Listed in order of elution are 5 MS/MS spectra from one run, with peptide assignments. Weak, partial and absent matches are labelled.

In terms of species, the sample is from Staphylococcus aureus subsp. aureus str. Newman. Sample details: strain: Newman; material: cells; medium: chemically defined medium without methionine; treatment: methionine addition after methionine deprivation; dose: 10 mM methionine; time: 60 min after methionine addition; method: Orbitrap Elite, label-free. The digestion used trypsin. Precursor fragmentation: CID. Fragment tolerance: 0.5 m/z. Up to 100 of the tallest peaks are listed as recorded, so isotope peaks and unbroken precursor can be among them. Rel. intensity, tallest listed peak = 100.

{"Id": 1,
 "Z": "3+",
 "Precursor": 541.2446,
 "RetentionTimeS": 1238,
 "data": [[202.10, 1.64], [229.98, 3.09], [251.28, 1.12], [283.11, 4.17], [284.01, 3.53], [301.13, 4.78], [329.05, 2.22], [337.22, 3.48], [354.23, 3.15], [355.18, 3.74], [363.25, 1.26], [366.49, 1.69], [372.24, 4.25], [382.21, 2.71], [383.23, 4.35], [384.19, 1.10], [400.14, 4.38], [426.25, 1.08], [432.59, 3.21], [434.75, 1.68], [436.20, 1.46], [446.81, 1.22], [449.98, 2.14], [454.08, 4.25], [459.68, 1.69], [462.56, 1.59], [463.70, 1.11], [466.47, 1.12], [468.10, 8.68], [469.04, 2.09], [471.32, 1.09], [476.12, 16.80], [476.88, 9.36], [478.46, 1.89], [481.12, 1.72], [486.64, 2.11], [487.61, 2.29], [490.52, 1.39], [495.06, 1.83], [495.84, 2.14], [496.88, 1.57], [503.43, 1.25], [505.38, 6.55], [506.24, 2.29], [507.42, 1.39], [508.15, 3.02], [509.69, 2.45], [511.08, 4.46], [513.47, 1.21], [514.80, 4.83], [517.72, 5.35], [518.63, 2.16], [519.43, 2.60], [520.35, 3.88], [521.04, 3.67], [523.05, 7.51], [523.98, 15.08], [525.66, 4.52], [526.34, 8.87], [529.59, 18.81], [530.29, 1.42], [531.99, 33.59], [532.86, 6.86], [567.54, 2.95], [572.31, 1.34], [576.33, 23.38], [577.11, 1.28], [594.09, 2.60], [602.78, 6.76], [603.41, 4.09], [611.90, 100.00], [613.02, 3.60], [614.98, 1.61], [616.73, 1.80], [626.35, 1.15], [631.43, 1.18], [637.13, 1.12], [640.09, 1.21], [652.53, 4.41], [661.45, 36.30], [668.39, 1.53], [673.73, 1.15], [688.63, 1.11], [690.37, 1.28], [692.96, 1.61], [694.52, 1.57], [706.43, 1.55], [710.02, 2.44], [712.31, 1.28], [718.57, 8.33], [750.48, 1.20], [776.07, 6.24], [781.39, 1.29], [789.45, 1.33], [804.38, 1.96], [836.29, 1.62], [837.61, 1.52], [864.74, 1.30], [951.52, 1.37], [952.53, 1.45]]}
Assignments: 526.34 y4, 468.10 y8 2+, 576.33 y10 2+ +TD, 611.90 y11 2+ +A, 661.45 y12 2+ +V, 718.57 y13 2+ +N, 776.07 y14 2+ +N(+0.98), 301.13 b3 +AN(+0.98)N, 400.14 b4 +V, 505.38 b10 2+, 382.21 b4-H2O
Matches: {"AN(+0.98)NVATDANHSYTSR": "uncertain, 60%", "ANN(+0.98)VATDANHSYTSR": "uncertain, 40%"}
Localization is not certain.
Protein match: UPF0478 protein SAV1739 (SAV1739, Q99TC5)
Neutral mass: 1620.712 Da

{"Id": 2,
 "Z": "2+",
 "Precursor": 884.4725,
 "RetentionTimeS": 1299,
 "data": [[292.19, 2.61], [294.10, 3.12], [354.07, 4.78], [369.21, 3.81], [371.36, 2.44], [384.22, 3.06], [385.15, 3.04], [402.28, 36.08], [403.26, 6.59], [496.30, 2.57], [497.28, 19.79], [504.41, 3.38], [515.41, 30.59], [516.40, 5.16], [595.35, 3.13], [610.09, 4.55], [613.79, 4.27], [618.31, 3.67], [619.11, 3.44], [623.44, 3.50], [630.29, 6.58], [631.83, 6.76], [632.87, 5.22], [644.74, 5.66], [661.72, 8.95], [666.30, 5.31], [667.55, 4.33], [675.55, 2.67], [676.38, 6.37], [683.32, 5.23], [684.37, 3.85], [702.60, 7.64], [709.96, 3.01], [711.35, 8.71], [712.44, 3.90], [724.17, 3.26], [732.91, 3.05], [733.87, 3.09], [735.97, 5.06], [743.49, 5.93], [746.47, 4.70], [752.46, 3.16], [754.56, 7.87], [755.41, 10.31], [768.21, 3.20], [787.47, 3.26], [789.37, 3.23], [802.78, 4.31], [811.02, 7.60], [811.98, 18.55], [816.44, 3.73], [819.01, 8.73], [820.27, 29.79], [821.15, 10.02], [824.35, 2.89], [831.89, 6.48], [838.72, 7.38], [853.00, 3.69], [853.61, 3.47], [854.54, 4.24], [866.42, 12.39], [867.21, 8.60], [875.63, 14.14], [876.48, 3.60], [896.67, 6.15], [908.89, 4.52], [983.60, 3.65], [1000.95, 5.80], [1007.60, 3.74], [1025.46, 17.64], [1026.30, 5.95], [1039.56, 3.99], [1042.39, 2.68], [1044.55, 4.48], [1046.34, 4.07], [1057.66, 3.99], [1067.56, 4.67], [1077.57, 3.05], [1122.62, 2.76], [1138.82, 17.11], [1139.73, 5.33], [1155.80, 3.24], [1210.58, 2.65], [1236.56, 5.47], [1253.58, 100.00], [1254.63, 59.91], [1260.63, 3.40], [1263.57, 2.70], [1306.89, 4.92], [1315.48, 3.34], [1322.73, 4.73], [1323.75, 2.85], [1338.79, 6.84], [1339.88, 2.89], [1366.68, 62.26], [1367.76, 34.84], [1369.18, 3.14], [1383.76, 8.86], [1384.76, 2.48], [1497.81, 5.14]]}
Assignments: 402.28 y4, 515.41 y5 +I, 630.29 y6 +D, 743.49 y7 +I, 1057.66 y10 +GKE, 1383.76 y13 +PQT, 1497.81 y14 +N, 711.35 b6, 1025.46 b9 +GKE, 1253.58 b11 +ID, 1366.68 b12 +I, 384.22 y4-H2O, 497.28 y5-H2O, 854.54 y8-H2O, 983.60 y9-NH3, 1039.56 y10-H2O, 1236.56 b11-NH3, 875.63 precursor-H2O 2+, 403.26 y4 13C, 516.40 y5 13C, 712.44 b6 13C, 1026.30 b9 13C, 1254.63 b11 13C, 1367.76 b12 13C, 1384.76 y13 13C
Matches: {"(+57.02)-GRNPQTGKEIDIPASK": "favoured, 70%", "none of these": "outside chance, 30%"}
Neutral mass: 1766.930 Da

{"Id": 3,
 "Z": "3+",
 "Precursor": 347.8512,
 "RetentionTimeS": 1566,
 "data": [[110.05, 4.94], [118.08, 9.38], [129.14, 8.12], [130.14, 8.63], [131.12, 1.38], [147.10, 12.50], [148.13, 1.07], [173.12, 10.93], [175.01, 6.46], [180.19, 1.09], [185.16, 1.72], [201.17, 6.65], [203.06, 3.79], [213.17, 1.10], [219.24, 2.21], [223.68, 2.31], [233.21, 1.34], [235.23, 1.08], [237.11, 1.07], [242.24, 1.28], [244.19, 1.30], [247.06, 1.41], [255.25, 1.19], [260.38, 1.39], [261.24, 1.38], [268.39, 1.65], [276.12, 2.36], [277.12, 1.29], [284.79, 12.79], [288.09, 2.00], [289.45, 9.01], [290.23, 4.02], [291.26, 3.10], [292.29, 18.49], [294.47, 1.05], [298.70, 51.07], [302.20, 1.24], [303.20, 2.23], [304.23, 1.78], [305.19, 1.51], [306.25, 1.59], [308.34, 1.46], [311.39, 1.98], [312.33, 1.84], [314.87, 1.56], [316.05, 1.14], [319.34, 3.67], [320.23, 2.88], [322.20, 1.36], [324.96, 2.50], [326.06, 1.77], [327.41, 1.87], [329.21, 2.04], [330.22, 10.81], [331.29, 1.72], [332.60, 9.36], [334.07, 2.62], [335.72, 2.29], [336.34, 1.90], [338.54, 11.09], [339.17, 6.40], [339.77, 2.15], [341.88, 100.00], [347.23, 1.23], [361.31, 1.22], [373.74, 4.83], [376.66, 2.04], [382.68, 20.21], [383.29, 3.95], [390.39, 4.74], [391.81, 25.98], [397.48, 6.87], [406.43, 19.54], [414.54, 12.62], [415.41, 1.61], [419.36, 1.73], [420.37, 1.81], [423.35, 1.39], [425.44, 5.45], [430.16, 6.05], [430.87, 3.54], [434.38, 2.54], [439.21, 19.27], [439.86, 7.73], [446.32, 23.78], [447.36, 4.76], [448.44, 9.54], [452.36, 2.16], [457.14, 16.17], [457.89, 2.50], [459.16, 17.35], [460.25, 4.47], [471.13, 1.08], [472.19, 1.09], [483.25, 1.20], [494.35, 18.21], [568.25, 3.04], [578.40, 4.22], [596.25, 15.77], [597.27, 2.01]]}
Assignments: 147.10 y1 +K, 446.32 y4 +VSI, 223.68 y4 2+, 292.29 y5 2+ +H, 406.43 y7 2+ +ID, 459.16 b4, 596.25 b5 +H, 298.70 b5 2+, 391.81 b7 2+ +VS, 448.44 b8 2+ +I, 129.14 y1-H2O, 130.14 y1-NH3, 329.21 y3-H2O, 330.22 y3-NH3, 382.68 b7-H2O 2+, 203.06 a2, 341.88 precursor-H2O 3+, 110.05 immonium H, 447.36 y4 13C, 460.25 b4 13C, 597.27 b5 13C
Matches: {"M(+15.99)T(-18.01)IDHVSIK": "probable, 85%", "M(+15.99)TID(-18.01)HVSIK": "outside chance, 5%"}
Localization is not certain.
Mods: oxidation on M1 and dehydration on T2
Cleavages seen: 5 of 8
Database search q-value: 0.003
Protein match: NAD kinase (nadK, A6QFL7)
Neutral mass: 1040.532 Da

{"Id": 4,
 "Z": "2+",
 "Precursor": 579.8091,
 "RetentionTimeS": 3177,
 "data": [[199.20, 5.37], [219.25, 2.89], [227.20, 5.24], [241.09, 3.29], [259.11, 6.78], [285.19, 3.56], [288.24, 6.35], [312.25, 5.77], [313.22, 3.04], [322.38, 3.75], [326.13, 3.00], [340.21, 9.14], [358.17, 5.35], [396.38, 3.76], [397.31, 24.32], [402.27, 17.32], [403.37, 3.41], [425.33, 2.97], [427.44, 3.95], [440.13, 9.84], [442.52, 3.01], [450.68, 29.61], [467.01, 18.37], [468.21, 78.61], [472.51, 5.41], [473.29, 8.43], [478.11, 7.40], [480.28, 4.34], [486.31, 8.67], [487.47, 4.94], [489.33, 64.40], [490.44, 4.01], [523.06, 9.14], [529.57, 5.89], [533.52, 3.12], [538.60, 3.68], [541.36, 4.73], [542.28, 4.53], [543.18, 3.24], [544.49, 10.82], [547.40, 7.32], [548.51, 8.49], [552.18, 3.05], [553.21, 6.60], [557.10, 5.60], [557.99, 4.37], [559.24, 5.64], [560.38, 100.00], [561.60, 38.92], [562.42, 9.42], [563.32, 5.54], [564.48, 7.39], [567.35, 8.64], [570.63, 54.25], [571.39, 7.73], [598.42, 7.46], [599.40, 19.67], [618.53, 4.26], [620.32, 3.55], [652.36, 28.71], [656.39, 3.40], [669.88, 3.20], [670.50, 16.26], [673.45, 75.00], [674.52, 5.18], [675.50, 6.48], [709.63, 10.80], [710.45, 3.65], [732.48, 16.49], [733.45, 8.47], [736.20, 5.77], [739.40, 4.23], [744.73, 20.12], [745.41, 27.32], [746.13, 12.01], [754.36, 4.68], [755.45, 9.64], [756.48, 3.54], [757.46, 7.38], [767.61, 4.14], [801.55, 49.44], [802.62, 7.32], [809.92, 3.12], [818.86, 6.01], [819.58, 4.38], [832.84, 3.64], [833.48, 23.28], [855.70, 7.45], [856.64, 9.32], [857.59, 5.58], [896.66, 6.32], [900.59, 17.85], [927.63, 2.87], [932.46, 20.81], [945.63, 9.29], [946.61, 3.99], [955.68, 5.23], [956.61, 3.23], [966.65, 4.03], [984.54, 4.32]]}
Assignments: 288.24 y2 +IR, 402.27 y3 +N, 489.33 y4 +S, 560.38 y5 +A, 673.45 y6 +L, 801.55 y8 +GA, 900.59 y9 +V, 259.11 b2 +EQ(+0.98), 358.17 b3 +V, 486.31 b5 +GA, 599.40 b6 +L, 670.50 b7 +A, 757.46 b8 +S, 984.54 b10 +NI, 656.39 y6-NH3, 241.09 b2-H2O, 340.21 b3-H2O, 397.31 b4-H2O, 468.21 b5-H2O, 652.36 b7-H2O, 739.40 b8-H2O, 570.63 precursor-H2O 2+, 403.37 y3 13C, 490.44 y4 13C, 674.52 y6 13C, 802.62 y8 13C
Matches: {"EQ(+0.98)VGALASNIR": "secure, 98%"}
Mods: deamidation on Q2
Cleavages seen: 8 of 10
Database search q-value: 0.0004
Protein match: Large ribosomal subunit protein uL6 (rplF, A6QJ77)
Neutral mass: 1157.604 Da

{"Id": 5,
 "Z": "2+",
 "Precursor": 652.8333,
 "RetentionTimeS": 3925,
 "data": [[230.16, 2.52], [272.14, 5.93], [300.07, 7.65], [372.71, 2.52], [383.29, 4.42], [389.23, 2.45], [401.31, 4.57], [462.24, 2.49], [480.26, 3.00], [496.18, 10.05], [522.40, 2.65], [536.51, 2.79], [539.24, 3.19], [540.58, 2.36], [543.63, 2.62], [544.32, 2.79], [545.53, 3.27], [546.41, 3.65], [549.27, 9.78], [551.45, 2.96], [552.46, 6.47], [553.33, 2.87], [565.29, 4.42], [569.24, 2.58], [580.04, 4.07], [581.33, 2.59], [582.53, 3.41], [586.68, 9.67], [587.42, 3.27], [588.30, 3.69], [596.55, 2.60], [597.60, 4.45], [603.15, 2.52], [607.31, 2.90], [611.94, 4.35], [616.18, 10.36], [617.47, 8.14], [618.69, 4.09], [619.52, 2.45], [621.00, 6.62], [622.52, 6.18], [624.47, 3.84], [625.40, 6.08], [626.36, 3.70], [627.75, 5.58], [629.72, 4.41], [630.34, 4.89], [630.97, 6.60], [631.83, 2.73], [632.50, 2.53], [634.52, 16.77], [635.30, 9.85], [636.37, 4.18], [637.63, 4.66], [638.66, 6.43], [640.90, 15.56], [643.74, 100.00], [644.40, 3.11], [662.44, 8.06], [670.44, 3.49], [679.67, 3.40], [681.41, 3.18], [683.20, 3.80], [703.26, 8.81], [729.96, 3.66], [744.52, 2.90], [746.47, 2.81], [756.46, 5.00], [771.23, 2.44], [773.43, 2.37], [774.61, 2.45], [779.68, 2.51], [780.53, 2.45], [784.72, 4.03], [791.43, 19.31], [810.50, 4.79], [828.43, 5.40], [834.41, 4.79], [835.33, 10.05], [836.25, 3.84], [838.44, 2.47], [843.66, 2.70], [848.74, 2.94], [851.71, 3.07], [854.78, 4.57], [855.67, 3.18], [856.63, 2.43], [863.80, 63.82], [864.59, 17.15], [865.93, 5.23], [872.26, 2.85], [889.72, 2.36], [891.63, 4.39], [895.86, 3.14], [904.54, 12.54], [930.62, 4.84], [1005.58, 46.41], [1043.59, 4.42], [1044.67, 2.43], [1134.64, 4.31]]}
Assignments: 462.24 y4, 549.27 y5 +S, 662.44 y6 +I, 791.43 y7 +E, 904.54 y8 +I, 1005.58 y9 +T, 1134.64 y10 +E, 401.31 b3 +(+57.02)-IET, 756.46 b6 +IEI, 773.43 y7-H2O, 383.29 b3-H2O, 625.40 b5-H2O, 272.14 a2, 643.74 precursor-H2O 2+
Matches: {"(+57.02)-IETIEISEDAK": "favoured, 70%", "none of these": "outside chance, 30%"}
Neutral mass: 1303.652 Da